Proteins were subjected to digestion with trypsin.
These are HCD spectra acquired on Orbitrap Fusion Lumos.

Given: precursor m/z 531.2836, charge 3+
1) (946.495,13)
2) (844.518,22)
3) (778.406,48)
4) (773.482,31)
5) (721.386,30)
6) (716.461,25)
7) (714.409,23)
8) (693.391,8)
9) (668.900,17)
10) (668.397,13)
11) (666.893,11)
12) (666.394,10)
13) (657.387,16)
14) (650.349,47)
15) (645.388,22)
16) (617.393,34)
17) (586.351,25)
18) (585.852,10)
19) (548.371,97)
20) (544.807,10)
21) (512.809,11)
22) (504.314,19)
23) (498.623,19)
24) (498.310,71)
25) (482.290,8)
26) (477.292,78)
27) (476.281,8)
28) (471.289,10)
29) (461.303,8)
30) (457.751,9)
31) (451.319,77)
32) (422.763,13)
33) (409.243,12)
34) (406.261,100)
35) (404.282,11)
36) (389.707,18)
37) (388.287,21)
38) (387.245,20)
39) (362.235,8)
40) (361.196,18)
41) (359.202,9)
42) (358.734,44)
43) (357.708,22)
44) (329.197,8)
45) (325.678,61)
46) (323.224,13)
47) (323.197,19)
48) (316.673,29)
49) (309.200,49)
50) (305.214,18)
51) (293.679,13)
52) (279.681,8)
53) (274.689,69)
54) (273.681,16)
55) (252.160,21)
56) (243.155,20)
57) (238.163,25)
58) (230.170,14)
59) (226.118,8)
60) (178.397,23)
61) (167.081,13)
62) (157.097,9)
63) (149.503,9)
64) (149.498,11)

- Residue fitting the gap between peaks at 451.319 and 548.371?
  A gap of 97.052 fits proline (P), residue mass 97.053.

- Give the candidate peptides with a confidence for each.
  [TMTpro]-TPM[Oxidation]AGVS[Phospho]PK[TMTpro]
How sure: 0.99

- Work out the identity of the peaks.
  m/z 157.10: internal-GV
m/z 274.69: y2++
m/z 305.21: cleaved tag
m/z 309.20: y3-H3PO4++
m/z 358.73: y4-H3PO4++
m/z 387.25: y5-H3PO4++
m/z 406.26: b1+
m/z 422.76: y6-H3PO4++
m/z 451.32: y1+
m/z 498.62: prec-H3PO4+++
m/z 544.81: y8-H3PO4++
m/z 548.37: y2+
m/z 586.35: b3-CH4SO+
m/z 617.39: y3-H3PO4+
m/z 650.35: b3+
m/z 657.39: b4-CH4SO+
m/z 693.39: a4+
m/z 714.41: b5-CH4SO+
m/z 716.46: y4-H3PO4+
m/z 721.39: b4+
m/z 773.48: y5-H3PO4+
m/z 778.41: b5+
m/z 844.52: y6-H3PO4+
m/z 946.50: b7-H3PO4+